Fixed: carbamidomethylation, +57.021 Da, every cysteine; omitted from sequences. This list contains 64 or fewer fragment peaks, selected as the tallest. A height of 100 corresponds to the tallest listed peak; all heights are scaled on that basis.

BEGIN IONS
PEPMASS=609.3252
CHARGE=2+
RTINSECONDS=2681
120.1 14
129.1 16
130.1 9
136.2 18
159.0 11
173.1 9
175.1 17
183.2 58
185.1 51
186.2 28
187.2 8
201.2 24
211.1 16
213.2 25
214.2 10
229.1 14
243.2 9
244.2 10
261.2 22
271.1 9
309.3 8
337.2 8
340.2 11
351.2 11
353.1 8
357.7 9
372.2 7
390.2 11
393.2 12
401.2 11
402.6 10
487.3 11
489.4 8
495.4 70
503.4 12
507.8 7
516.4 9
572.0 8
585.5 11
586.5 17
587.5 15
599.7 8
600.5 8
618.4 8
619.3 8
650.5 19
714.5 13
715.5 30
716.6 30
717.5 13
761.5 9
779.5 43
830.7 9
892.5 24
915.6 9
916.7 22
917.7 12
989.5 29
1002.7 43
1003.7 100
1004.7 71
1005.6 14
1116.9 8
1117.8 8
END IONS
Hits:
#1 IDPIEFLENK (99%)
Chemical formula: C56H88N12O18
Error: +1.6 ppm
Explained intensity: 31%
Cleavages seen: 6 of 9
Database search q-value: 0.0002
Observed mass: 1216.636 Da
Stretches of unproven order: I1-D2, E5-F6, N9-K10
Identified fragments: imm(F) = 120.1; y1-18 = 129.1; a2 = 201.2; b2-18 = 211.1; b2 = 229.1; y2-18 = 243.2; y2-17 = 244.2; y2 = 261.2; b3-17 = 309.3; y3-18 = 372.2; y3 = 390.2; y8^2 = 495.4; y4 = 503.4; precursor-18^2 = 600.5; b6 = 715.5; y6 = 779.5; y7 = 892.5; y8 = 989.5

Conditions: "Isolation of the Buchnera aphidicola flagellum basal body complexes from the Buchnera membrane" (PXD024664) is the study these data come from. Sample: Buchnera aphidicola str. APS (Acyrthosiphon pisum). Tests a procedure to isolate flagellum basal body complexes from the membrane of the aphid endosymbiont Buchnera aphidicola. Samples were taken at five successive purification steps (lysate, pH 10, first spin, third spin, final pellet) and analysed by proteomics to follow the enrichment of flagellum-related proteins. Buchnera cells isolated from pea aphids, lysed (lysozyme, EDTA, Triton, DNase), pH 10, 5000g spins, 30,000g pellet in TET buffer; SDS-PAGE bands excised; C18 nanoLC-MS/MS on Orbitrap Fusion, HCD; SEQUEST/Proteome Discoverer. Recorded for this sample: strain: APS (symbiont of Acyrthosiphon pisum); material: Buchnera cells isolated from pea aphids; host: Acyrthosiphon pisum line LSR1, 4th instar. Enzymatic digestion was performed using trypsin. Instrument used: Orbitrap Fusion. The fragment scans are low resolution (about ±0.5 m/z).